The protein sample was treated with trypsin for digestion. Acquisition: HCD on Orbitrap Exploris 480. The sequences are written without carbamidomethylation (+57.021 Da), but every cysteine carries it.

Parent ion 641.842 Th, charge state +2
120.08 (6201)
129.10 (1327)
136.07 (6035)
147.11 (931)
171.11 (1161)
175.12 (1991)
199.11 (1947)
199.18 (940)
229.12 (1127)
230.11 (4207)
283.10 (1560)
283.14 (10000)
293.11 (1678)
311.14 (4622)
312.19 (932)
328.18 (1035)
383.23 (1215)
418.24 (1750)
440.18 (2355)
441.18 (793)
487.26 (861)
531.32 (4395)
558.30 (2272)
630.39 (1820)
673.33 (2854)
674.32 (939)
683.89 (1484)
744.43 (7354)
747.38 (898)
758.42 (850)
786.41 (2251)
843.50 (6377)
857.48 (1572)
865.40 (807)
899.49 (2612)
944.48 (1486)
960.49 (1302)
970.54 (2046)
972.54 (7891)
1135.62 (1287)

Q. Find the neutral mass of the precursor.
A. 1281.669 Da, found by subtracting 1.00728 from the m/z and multiplying the difference by 2.

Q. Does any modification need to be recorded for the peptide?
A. No, none.

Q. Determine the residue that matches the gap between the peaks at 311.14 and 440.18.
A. The gap is 129.04, which matches glutamate (E), residue mass 129.04.

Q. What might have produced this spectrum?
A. FYEVNVISGVR [0.99]

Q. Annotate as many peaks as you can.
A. 175.12 -> y1, 418.24 -> y4, 531.32 -> y5, 630.39 -> y6, 744.43 -> y7, 843.50 -> y8, 972.54 -> y9, 1135.62 -> y10, 311.14 -> b2, 440.18 -> b3, 283.14 -> a2, 229.12 -> internal EV, 293.11 -> internal YE, 120.08 -> F immonium, 136.07 -> Y immonium

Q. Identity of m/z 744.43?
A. The m/z 744.43 peak is y7, meaning the last 7 residues (NVISGVR), charge 1+.

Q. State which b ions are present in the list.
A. b2 and b3.

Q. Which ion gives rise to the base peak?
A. m/z 283.14: a2, the first 2 residues (FY), charge 1+, minus CO.